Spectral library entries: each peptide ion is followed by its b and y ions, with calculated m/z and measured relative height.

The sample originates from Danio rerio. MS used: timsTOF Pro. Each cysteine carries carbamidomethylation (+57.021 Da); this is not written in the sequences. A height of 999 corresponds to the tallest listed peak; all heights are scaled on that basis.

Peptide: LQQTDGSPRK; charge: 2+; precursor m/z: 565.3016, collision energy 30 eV
242.150 500 <b2>
303.214 640 <y2>
370.208 687 <b3>
400.267 359 <y3>
471.256 390 <b4>
487.299 281 <y4>
544.320 609 <y5>
659.347 734 <y6>
760.395 515 <y7>
888.453 999 <y8>
983.490 531 <b9>

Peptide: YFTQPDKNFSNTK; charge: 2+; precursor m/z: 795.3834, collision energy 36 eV
248.160 999 <y2>
311.139 523 <b2>
412.187 349 <b3>
449.235 824 <y4>
540.245 793 <b4>
596.304 619 <y5>
637.298 619 <b5>
710.347 539 <y6>
880.420 143 <b7>
953.469 571 <y8>
994.463 143 <b8>
1050.521 380 <y9>

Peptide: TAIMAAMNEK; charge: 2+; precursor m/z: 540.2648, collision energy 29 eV
276.155 298 <y2>
286.176 63 <b3>
390.198 455 <y3>
417.217 136 <b4>
488.254 214 <b5>
521.239 261 <y4>
559.291 261 <b6>
592.276 628 <y5>
663.313 999 <y6>
794.354 450 <y7>
804.374 230 <b8>
907.438 298 <y8>
978.475 251 <y9>

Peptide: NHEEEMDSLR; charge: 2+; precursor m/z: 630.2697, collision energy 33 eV
252.109 999 <b2>
375.235 454 <y3>
381.152 999 <b3>
490.262 581 <y4>
510.194 672 <b4>
621.302 509 <y5>
639.237 218 <b5>
750.345 327 <y6>
879.388 363 <y7>
885.304 472 <b7>
1008.430 745 <y8>

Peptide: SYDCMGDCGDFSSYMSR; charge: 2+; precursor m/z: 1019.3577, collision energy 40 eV
251.103 386 <b2>
262.151 415 <y2>
366.130 434 <b3>
393.191 424 <y3>
526.160 434 <b4>
556.255 396 <y4>
643.287 170 <y5>
657.201 236 <b5>
714.222 264 <b6>
730.319 999 <y6>
829.249 565 <b7>
877.387 236 <y7>
989.280 207 <b8>
992.414 386 <y8>
1049.436 85 <y9>
1161.328 104 <b10>
1209.466 207 <y10>
1324.493 85 <y11>
1381.515 273 <y12>

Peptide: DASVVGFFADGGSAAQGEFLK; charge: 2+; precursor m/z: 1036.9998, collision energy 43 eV
260.197 305 <y2>
274.103 805 <b3>
373.172 513 <b4>
407.265 916 <y3>
472.240 527 <b5>
529.262 125 <b6>
536.308 278 <y4>
593.329 527 <y5>
676.330 652 <b7>
721.388 708 <y6>
792.425 444 <y7>
823.398 458 <b8>
863.462 527 <y8>
894.436 597 <b9>
950.494 999 <y9>
1007.516 458 <y10>
1009.463 180 <b10>
1064.537 166 <y11>
1123.505 139 <b12>
1179.564 278 <y12>
1210.537 125 <b13>
1250.601 291 <y13>
1352.612 125 <b15>
1397.670 125 <y14>

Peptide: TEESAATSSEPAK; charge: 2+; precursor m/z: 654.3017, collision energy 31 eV
231.098 590 <b2>
315.203 284 <y3>
360.140 250 <b3>
447.172 431 <b4>
518.209 897 <b5>
531.277 182 <y5>
589.246 999 <b6>
618.309 375 <y6>
690.294 238 <b7>
719.357 352 <y7>
790.394 681 <y8>
861.431 522 <y9>
948.463 272 <y10>
1077.506 261 <y11>

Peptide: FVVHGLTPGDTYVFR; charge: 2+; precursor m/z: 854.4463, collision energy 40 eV
247.144 646 <b2>
322.187 779 <y2>
346.213 132 <b3>
421.256 500 <y3>
483.271 999 <b4>
540.293 529 <b5>
653.377 970 <b6>
685.367 353 <y5>
754.425 691 <b7>
800.394 323 <y6>
857.415 426 <y7>
954.468 970 <y8>
1023.526 279 <b10>
1055.516 162 <y9>
1168.600 132 <y10>
1225.621 764 <y11>
1362.680 147 <y12>

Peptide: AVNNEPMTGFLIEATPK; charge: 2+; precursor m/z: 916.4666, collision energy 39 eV
244.166 634 <y2>
285.156 840 <b3>
345.213 174 <y3>
399.199 666 <b4>
528.241 999 <b5>
545.293 143 <y5>
625.294 967 <b6>
658.377 159 <y6>
756.334 587 <b7>
771.461 349 <y7>
857.382 714 <b8>
975.551 571 <y9>
1061.472 745 <b10>
1304.692 159 <y12>

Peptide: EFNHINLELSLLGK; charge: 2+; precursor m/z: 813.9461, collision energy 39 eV
204.134 999 <y2>
277.118 333 <b2>
317.218 999 <y3>
391.161 333 <b3>
430.302 449 <y4>
517.334 534 <y5>
528.220 844 <b4>
630.419 689 <y6>
641.304 170 <b5>
755.347 720 <b6>
759.461 263 <y7>
868.431 310 <b7>
872.545 341 <y8>
986.588 596 <y9>
997.474 480 <b8>
1099.672 225 <y10>
1110.558 178 <b9>
1197.590 85 <b10>
1236.731 155 <y11>
1310.674 178 <b11>

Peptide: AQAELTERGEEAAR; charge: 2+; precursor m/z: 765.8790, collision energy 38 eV
271.140 535 <b3>
317.193 999 <y3>
400.183 874 <b4>
446.236 874 <y4>
513.267 535 <b5>
575.278 963 <y5>
614.314 589 <b6>
632.300 696 <y6>
788.401 232 <y7>
899.458 161 <b8>
917.444 375 <y8>
956.480 268 <b9>
1085.522 375 <b10>
1131.575 500 <y10>
1214.565 214 <b11>
1331.655 464 <y12>

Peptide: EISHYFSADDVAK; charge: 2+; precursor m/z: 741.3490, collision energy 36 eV
243.134 999 <b2>
317.218 358 <y3>
330.166 518 <b3>
432.245 506 <y4>
467.225 456 <b4>
547.272 506 <y5>
618.309 148 <y6>
630.288 407 <b5>
705.341 259 <y7>
777.357 111 <b6>
852.410 604 <y8>
864.389 259 <b7>
1015.473 444 <y9>
1165.480 506 <b10>
1264.548 333 <b11>